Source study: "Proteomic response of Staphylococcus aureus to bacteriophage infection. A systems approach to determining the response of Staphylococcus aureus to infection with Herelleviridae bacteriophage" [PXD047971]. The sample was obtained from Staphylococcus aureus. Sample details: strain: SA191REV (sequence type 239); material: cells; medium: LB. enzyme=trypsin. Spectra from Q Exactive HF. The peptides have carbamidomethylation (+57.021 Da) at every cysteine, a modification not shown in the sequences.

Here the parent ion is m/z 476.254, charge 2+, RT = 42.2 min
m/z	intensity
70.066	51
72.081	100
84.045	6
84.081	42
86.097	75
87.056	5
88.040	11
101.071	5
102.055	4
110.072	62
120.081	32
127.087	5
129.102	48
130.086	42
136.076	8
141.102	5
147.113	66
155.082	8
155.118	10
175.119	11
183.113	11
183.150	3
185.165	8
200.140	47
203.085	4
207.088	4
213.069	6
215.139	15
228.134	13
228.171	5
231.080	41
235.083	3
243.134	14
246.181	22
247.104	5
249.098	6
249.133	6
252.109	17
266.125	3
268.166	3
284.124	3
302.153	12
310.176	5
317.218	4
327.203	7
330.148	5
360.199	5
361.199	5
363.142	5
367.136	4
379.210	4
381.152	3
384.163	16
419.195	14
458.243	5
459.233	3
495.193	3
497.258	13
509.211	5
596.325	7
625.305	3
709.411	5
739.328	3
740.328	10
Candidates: unidentified
Observed mass: 950.493 Da